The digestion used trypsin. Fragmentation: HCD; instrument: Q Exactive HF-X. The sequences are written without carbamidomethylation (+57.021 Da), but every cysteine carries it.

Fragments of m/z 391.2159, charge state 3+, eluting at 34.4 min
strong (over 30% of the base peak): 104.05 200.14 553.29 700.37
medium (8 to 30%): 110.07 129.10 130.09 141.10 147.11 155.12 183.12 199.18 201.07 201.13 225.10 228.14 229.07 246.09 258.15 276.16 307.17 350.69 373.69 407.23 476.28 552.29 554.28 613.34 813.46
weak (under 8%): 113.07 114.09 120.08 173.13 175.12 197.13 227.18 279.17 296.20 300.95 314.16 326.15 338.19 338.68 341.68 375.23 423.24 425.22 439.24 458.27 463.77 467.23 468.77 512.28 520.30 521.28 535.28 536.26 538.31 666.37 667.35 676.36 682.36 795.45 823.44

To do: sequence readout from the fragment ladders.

Neutral mass 1170.626 Da (precursor m/z 391.2159, 3+).

y ions: C-terminus first, starting mass water plus a proton (19.018):
y1 147.11: +128.09 = K
y2 276.16: +129.05 = E
y3 375.23: +99.07 = V
y4 476.28: +101.05 = T
y5 613.34: +137.06 = H
y6 700.37: +87.03 = S
y7 813.46: +113.09 = L/I
Between the last y ion and the whole peptide (MH+): 358.17 = a gap that this step does not resolve

From these steps alone: (358.17 Da)LSHTVEK. L is written for L/I.

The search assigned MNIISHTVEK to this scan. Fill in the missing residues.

The gap of 358.17 is MNI, calculated 358.167.
Its calculated mass is 1170.607 Da, and the precursor gives 1170.626.

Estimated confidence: 0.99
Matched peaks:
- 147.11: y1 +K
- 276.16: y2 +E
- 375.23: y3 +V
- 476.28: y4 +T
- 613.34: y5 +H
- 307.17: y5²⁺
- 700.37: y6 +S
- 350.69: y6²⁺
- 813.46: y7 +I
- 407.23: y7²⁺
- 463.77: y8²⁺ +I
- 246.09: b2 +MN
- 129.10: y1-H2O
- 130.09: y1-NH3
- 258.15: y2-H2O
- 458.27: y4-H2O
- 682.36: y6-H2O
- 341.68: y6-H2O²⁺
- 795.45: y7-H2O
- 512.28: y9-NH3²⁺
- 229.07: b2-NH3
- 173.13: int IS-CO
- 183.12: int IS-H2O
- 199.18: int II-CO
- 200.14: int NI-CO
- 201.13: int IS
- 225.10: int SH
- 227.18: int II
- 228.14: int NI
- 326.15: int SHT
- 338.19: int ISH
- 425.22: int SHTV
- 439.24: int ISHT
- 467.23: int HTVE
- 104.05: imm(M)
- 110.07: imm(H)